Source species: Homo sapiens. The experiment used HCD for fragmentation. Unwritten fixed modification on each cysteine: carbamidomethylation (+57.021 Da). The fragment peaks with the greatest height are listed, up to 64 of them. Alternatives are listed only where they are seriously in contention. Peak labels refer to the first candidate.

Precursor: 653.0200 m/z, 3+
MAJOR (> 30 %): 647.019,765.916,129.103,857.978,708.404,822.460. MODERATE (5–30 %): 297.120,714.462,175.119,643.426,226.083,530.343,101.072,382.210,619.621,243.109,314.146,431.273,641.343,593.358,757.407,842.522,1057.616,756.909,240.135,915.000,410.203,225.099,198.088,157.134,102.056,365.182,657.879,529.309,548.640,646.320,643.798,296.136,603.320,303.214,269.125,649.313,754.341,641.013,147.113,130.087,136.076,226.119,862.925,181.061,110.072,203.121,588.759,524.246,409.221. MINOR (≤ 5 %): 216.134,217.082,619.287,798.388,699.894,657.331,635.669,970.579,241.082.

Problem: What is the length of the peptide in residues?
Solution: Number of residues: 17.

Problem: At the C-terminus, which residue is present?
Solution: R, arginine.

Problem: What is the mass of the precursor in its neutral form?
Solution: The expression (m/z − 1.00728) × 3 evaluates to 1956.038 Da.

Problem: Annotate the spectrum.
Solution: 175.119 y(1)+ | 303.214 y(2)+ | 431.273 y(3)+ | 530.343 y(4)+ | 643.426 y(5)+ | 714.462 y(6)+ | 842.522 y(7)+ | 970.579 y(8)+ | 1057.616 y(9)+ | 529.309 y(9)++ | 593.358 y(10)++ | 657.879 y(11)++ | 708.404 y(12)++ | 765.916 y(13)++ | 822.460 y(14)++ | 548.640 y(14)+++ | 857.978 y(15)++ | 915.000 y(16)++ | 243.109 b(2)+ | 314.146 b(3)+ | 699.894 y(12)-NH3++ | 756.909 y(13)-H2O++ | 757.407 y(13)-NH3++ | 225.099 b(2)-H2O+ | 226.083 b(2)-NH3+ | 296.136 b(3)-H2O+ | 297.120 b(3)-NH3+ | 409.221 b(4)-H2O+ | 410.203 b(4)-NH3+ | 524.246 b(5)-H2O+ | 754.341 b(7)-H2O+ | 101.072 a(1)+ | 647.019 precursor-H2O+++ | 216.134 KS internal | 217.082 DT internal | 102.056 immonium E

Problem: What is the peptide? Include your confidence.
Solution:
1. QNAIDTEKSQQALVQKR (0.99)